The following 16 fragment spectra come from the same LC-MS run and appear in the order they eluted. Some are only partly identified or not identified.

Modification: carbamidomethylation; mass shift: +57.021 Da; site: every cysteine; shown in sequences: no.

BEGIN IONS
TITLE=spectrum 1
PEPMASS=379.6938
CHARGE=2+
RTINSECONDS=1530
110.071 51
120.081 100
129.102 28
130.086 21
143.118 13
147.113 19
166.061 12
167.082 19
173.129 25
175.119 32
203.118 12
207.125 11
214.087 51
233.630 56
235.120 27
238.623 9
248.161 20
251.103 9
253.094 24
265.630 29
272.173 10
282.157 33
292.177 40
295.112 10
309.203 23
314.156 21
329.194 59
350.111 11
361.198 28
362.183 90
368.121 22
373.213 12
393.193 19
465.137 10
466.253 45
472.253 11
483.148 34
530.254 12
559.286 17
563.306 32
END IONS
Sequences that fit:
* NGSDLPR 90%
Bond coverage: 2 of 6
Species: Mycobacterium tuberculosis
Fragment matches: 175.12 (y1), 272.17 (y2), 314.16 (y6-NH3(2+))

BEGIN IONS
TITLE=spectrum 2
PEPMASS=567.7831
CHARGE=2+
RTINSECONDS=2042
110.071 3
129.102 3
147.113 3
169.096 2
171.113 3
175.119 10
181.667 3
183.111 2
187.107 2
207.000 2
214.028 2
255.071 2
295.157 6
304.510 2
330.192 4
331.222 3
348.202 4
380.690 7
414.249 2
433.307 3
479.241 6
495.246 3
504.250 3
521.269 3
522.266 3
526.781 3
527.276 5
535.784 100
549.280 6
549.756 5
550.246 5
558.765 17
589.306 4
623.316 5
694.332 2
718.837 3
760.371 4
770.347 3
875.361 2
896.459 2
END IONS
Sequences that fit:
* IGIM[Oxidation]DEERR 90%
Bond coverage: 4 of 8
Species: Mycobacterium tuberculosis
Fragment matches: 171.11 (b2), 175.12 (y1), 295.16 (y4(2+)), 331.22 (y2), 535.78 (prec-CH4SO(2+)), 589.31 (y4)

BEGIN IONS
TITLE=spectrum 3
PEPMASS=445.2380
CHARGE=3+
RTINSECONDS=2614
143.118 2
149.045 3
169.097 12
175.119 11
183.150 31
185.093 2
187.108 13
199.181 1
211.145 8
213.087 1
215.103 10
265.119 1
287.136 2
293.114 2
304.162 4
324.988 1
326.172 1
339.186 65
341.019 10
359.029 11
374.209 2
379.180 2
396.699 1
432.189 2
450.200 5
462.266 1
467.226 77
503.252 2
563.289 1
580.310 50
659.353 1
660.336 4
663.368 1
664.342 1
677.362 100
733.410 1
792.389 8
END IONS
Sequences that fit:
* KVLDDTAESSLR 60%
* something else 40%
Fragment matches: 175.12 (y1), 211.15 (b2-NH3), 462.27 (y4)
Probably co-isolated: VDPIYER [z=2] - 215.10 (b2), 304.16 (y2), 467.23 (y3), 580.31 (y4), 677.36 (y5), 792.39 (y6)

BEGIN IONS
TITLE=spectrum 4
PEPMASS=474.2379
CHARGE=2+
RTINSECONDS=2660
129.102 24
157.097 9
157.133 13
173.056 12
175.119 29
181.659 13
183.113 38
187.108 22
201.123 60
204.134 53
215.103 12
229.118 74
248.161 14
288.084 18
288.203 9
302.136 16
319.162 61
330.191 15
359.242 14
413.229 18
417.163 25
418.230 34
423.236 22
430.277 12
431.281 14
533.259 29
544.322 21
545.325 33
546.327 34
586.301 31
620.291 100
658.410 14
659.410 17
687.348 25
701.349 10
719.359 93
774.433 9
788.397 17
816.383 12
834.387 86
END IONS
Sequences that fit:
* LDVSDVDGK 99%
Bond coverage: 7 of 8
Species: Mycobacterium tuberculosis
Fragment matches: 129.10 (y1-H2O), 187.11 (y2-NH3), 201.12 (a2), 204.13 (y2), 215.10 (int DV), 229.12 (b2), 302.14 (y3-NH3), 319.16 (y3), 417.16 (int DVSD), 418.23 (y4), 533.26 (y5), 620.29 (y6), 701.35 (y7-H2O), 719.36 (y7), 816.38 (y8-H2O), 834.39 (y8)
Probably co-isolated: DGDLNAAIR [z=2] - 173.06 (b2), 175.12 (y1), 288.08 (b3), 288.20 (y2), 359.24 (y3), 430.28 (y4), 544.32 (y5)

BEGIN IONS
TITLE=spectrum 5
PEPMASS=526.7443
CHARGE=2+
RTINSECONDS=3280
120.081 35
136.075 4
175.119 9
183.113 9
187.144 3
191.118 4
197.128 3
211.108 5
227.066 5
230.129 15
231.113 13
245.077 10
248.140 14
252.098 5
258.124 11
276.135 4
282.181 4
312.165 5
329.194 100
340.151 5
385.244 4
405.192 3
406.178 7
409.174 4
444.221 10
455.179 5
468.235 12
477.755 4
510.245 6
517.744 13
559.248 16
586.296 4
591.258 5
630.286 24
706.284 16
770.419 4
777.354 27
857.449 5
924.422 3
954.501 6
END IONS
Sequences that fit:
* QFFADDPGR 99%
Bond coverage: 7 of 8
Species: Mycobacterium tuberculosis
Fragment matches: 120.08 (immonium F), 175.12 (y1), 248.14 (a2), 258.12 (b2-H2O), 276.14 (b2), 312.17 (y3-NH3), 329.19 (y3), 405.19 (b3-H2O), 406.18 (b3-NH3), 444.22 (y4), 517.74 (prec-H2O(2+)), 559.25 (y5), 591.26 (b5-H2O), 630.29 (y6), 706.28 (b6-H2O), 777.35 (y7), 924.42 (y8)

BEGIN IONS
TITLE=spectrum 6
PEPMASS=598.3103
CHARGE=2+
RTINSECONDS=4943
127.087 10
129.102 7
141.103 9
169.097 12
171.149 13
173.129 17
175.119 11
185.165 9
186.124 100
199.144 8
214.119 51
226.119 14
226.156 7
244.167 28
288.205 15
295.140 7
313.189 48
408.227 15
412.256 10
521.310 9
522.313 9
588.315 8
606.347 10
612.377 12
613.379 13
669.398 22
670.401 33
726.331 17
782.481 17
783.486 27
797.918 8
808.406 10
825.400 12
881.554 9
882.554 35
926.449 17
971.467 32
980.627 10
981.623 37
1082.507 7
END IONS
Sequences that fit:
* VGLTVCYDIR 90%
Bond coverage: 5 of 9
Species: Mycobacterium tuberculosis
Fragment matches: 129.10 (a2), 175.12 (y1), 288.21 (y2), 726.33 (y5), 825.40 (y6), 926.45 (y7)
Probably co-isolated: NVVVLGPGTIPK [z=2] - 214.12 (b2), 244.17 (y2), 313.19 (b3), 412.26 (b4), 612.38 (y6), 669.40 (y7), 782.48 (y8), 881.55 (y9), 980.63 (y10)

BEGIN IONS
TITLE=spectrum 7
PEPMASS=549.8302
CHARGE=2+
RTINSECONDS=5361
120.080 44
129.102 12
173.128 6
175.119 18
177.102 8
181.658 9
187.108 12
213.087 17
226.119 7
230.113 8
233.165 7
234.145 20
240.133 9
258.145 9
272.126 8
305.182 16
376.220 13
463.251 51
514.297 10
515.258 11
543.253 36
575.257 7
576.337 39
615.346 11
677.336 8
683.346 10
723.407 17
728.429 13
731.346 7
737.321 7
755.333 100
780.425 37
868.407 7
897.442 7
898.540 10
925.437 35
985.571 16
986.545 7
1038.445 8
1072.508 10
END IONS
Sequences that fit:
* ISGLLTPELR 90%
Bond coverage: 7 of 9
Fragment matches: 173.13 (a2), 175.12 (y1), 240.13 (b3-H2O), 258.15 (b3), 514.30 (y4), 615.35 (y5), 728.43 (y6), 898.54 (y8), 985.57 (y9)
Probably co-isolated: AERGEPDLGFISAASK [z=3] - 234.15 (y2), 305.18 (y3), 376.22 (y4), 463.25 (y5), 543.25 (b5), 576.34 (y6), 723.41 (y7), 755.33 (b7), 780.43 (y8), 925.44 (b9), 1072.51 (b10)

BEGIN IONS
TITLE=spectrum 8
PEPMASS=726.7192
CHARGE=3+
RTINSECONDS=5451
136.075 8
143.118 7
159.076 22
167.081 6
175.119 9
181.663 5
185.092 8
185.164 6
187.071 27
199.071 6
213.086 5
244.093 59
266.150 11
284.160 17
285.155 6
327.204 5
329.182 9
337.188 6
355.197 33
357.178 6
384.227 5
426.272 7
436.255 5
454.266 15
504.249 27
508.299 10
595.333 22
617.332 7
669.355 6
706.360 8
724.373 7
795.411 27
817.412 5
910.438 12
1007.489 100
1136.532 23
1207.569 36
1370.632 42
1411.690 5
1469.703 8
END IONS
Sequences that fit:
* GVQVIAAQPAASAAVHNAEFAR 60%
* something else 40%
Fragment matches: 175.12 (y1), 285.16 (b3), 384.23 (b4), 504.25 (y4-H2O), 706.36 (y14(2+)), 1411.69 (y14)
Probably co-isolated: DAGLPSVAVYAEPDAESPHVR [z=3] - 187.07 (b2), 244.09 (b3), 357.18 (b4), 508.30 (y4), 595.33 (y5), 724.37 (y6), 795.41 (y7), 910.44 (y8), 1007.49 (y9), 1136.53 (y10), 1207.57 (y11), 1370.63 (y12), 1469.70 (y13)

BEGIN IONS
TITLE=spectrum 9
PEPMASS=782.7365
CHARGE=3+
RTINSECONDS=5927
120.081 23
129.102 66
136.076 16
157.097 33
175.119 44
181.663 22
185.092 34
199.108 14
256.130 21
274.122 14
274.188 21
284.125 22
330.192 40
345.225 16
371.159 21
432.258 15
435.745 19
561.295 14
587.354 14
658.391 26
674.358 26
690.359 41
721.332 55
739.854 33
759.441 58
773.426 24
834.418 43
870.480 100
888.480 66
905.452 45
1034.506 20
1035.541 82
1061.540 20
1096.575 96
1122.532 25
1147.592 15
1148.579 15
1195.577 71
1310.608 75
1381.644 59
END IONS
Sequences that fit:
* KPPYFEGMTAKPEPVGNISGAR 90%
Bond coverage: 6 of 21
Species: Mycobacterium tuberculosis
Fragment matches: 120.08 (immonium F), 136.08 (immonium Y), 175.12 (y1), 435.75 (y9(2+)), 674.36 (y7), 773.43 (y8), 870.48 (y9), 1096.58 (y11), 1122.53 (b10)
Probably co-isolated: FAPPTLVNTEGDSLAICEASVR [z=3] - 274.19 (y2), 432.26 (y4), 561.30 (y5), 721.33 (y6), 834.42 (y7), 905.45 (y8)

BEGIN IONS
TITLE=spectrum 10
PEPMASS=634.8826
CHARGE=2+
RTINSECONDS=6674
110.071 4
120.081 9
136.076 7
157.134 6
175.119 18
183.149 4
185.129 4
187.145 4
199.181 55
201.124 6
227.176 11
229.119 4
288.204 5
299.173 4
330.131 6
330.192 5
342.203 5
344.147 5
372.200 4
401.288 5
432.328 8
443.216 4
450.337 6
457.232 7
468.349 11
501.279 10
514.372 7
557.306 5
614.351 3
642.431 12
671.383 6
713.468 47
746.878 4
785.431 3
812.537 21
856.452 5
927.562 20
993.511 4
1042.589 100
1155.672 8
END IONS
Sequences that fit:
* LIDDVAQLLLR 99%
Bond coverage: 10 of 10
Species: Mycobacterium tuberculosis
Fragment matches: 175.12 (y1), 199.18 (a2), 201.12 (int ID-CO), 227.18 (b2), 229.12 (int ID), 288.20 (y2), 299.17 (int VAQ), 330.13 (int DDV), 342.20 (b3), 344.15 (int IDD), 401.29 (y3), 443.22 (int IDDV), 457.23 (b4), 514.37 (y4), 642.43 (y5), 713.47 (y6), 812.54 (y7), 927.56 (y8), 1042.59 (y9), 1155.67 (y10)

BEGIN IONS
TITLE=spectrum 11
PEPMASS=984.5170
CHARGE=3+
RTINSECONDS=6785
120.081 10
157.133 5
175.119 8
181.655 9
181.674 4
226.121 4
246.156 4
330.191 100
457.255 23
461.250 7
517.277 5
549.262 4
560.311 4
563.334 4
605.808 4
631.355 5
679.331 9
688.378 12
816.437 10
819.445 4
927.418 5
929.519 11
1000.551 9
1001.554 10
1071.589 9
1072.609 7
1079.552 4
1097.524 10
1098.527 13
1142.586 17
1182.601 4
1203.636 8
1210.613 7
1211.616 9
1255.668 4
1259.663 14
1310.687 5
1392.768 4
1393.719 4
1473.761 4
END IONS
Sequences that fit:
* TADVRPGDDVAIVGLGGVGMAALQGAVSAGAR 90%
Bond coverage: 14 of 31
Species: Mycobacterium tuberculosis
Fragment matches: 175.12 (y1), 246.16 (y2), 461.25 (y5), 549.26 (b11(2+)), 560.31 (y6), 605.81 (b12(2+)), 631.36 (y7), 688.38 (y8), 816.44 (y9), 927.42 (b9), 929.52 (y10), 1000.55 (y11), 1001.55 (y11 M+1), 1071.59 (y12), 1097.52 (b11), 1098.53 (b11 M+1), 1210.61 (b12), 1211.62 (b12 M+1), 1259.66 (y14)

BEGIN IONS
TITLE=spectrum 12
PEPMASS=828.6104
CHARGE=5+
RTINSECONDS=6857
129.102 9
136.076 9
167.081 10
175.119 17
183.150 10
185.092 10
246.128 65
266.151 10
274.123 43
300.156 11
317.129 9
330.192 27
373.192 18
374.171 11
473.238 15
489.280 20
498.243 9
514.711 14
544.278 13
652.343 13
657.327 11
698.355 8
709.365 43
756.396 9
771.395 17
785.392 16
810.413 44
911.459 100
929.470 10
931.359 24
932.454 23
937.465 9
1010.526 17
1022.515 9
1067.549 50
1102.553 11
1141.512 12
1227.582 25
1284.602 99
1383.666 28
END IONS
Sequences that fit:
* GASHTSQM[Oxidation]DPLLGELTAELQGIKPTSPTCGIFSTVHEGR 90%
Bond coverage: 11 of 38
Species: Mycobacterium tuberculosis
Fragment matches: 175.12 (y1), 498.24 (y4), 514.71 (b10(2+)), 698.36 (y6), 785.39 (y7), 931.36 (b9), 932.45 (y8), 937.47 (y17(2+)), 1022.52 (y19(2+)), 1102.55 (y10), 1141.51 (b11)

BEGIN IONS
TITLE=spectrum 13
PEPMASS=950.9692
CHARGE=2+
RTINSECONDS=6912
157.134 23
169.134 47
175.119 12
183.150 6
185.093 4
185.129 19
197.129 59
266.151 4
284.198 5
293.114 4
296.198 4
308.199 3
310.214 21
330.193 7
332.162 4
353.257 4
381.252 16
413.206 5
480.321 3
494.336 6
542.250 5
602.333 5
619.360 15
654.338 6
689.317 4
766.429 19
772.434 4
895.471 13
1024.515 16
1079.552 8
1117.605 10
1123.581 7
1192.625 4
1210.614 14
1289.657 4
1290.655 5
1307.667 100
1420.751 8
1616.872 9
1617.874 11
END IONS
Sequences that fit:
* YEAWSFPDFATGVAALR 60%
* something else 40%
Fragment matches: 175.12 (y1), 293.11 (b2), 1117.61 (y11)
Probably co-isolated: ALVPVLPSVEEFPYAIR [z=2] - 185.13 (b2), 284.20 (b3), 381.25 (b4), 480.32 (b5), 619.36 (y5), 766.43 (y6), 895.47 (y7), 1024.52 (y8), 1123.58 (y9), 1210.61 (y10), 1307.67 (y11), 1420.75 (y12), 1616.87 (y14)

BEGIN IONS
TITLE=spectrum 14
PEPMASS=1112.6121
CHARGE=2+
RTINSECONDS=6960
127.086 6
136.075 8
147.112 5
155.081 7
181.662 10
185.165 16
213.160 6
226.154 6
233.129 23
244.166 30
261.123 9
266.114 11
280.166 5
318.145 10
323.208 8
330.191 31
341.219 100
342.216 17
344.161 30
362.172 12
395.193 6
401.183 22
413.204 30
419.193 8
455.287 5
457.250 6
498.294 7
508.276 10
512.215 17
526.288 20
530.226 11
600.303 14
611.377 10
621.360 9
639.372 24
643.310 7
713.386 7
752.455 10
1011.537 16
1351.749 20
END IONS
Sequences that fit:
* IVEGPYTLPSLDLLISGDPPK 90%
Bond coverage: 7 of 20
Species: Mycobacterium tuberculosis
Fragment matches: 136.08 (immonium Y), 147.11 (y1), 185.17 (a2), 213.16 (b2), 226.15 (y2-H2O), 244.17 (y2), 318.15 (int GPY), 323.21 (y3-H2O), 341.22 (y3), 344.16 (int PYT-H2O), 362.17 (int PYT), 413.20 (int PSLD), 419.19 (int GPYT), 455.29 (int LDLL), 526.29 (int PSLDL), 600.30 (y6), 639.37 (int PSLDLL), 713.39 (y7), 1351.75 (y13)

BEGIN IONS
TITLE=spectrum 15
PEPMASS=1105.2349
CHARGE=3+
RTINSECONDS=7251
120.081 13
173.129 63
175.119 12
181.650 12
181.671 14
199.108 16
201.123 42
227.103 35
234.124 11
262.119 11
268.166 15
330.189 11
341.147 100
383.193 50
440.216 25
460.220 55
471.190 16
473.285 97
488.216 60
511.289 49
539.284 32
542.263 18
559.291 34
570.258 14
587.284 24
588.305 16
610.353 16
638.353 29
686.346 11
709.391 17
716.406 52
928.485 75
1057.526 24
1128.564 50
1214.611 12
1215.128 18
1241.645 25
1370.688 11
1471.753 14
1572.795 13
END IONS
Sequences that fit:
* TVVPENFVPGLDGVVAFTTEIAEPDKDGGALR 90%
Bond coverage: 13 of 31
Species: Mycobacterium tuberculosis
Fragment matches: 120.08 (immonium F), 173.13 (a2), 175.12 (y1), 199.11 (int PE-CO), 201.12 (b2), 227.10 (int PE), 234.12 (int NF-CO), 262.12 (int NF), 268.17 (int PGL), 341.15 (int PEN), 383.19 (int PGLD), 440.22 (int VPEN), 473.29 (y5), 488.22 (int PENF), 539.28 (int PGLDGV), 587.28 (int PENFV), 588.31 (y6), 716.41 (y7), 928.49 (y9), 1057.53 (y10), 1128.56 (y11), 1214.61 (y24(2+)), 1241.65 (y12), 1370.69 (y13), 1471.75 (y14), 1572.80 (y15)

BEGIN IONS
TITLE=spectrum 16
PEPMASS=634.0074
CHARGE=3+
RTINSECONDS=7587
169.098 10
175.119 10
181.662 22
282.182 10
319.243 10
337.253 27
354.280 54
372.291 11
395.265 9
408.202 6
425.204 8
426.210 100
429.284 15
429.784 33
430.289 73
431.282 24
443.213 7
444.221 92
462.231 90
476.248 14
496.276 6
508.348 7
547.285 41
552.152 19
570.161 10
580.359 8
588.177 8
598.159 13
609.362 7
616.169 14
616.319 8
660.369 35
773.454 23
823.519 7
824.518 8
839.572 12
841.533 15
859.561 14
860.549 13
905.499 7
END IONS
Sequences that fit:
* VDPALLLNCMLLAATER 90%
Bond coverage: 7 of 16
Species: Mycobacterium tuberculosis
Fragment matches: 175.12 (y1), 476.25 (y4), 496.28 (b5), 547.29 (y5), 609.36 (b6), 660.37 (y6), 773.45 (y7)

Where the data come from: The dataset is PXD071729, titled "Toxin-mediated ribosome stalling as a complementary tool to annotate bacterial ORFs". The biological source of the sample is Mycobacterium tuberculosis H37Rv. Digestion was done with trypsin. Measurements were performed with Orbitrap Eclipse as the instrument.